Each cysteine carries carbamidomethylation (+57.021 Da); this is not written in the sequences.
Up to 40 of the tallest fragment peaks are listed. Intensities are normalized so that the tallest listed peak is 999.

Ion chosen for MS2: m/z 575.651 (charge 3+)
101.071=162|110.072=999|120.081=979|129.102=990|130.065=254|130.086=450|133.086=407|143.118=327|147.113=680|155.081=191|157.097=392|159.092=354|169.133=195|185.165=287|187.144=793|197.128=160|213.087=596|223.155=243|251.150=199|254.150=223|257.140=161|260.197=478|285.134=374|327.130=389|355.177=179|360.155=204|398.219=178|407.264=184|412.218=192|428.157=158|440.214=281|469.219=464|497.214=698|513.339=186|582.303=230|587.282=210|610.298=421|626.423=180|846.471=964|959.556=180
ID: VGLPDFHIPDNLFLK
ID confidence: fairly high
Chemical formula: C83H125N19O21; Monoisotopic mass: 1723.9297 Da; Explained intensity: 67%; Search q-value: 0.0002; Protein: Apolipoprotein B-100 (Apob, Q7TMA5); Protein positions: 1234-1248; Protein's organism: Rattus norvegicus; Measured neutral mass: 1723.931 Da; Residues the ladder does not order: V1-G2, L3-H7, P9-L12
Fragment assignments: y1 at 147.113 | y2 at 260.197 | y3 at 407.264 | y7 at 846.471 | y8 at 959.556 | b2 at 157.097 | y1-NH3 at 130.086 | a2 at 129.102 | int(PD) at 213.087 | int(HI-CO) at 223.155 | int(HI) at 251.150 | int(FH-CO) at 257.140 | int(FH) at 285.134 | int(PDN) at 327.130 | int(PDF) at 360.155 | int(FHI) at 398.219 | int(IPDN) at 440.214 | int(PDFH) at 497.214 | int(PDNLF) at 587.282 | int(PDFHI) at 610.298 | imm. H at 110.072 | imm. F at 120.081

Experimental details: Organism of origin: Rattus norvegicus. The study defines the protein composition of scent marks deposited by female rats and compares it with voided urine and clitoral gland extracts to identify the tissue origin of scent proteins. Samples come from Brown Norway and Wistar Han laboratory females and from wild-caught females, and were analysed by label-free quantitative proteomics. The sample: method: nanoLC-MS/MS, data-dependent acquisition, label-free. Proteins were cut into peptides with trypsin.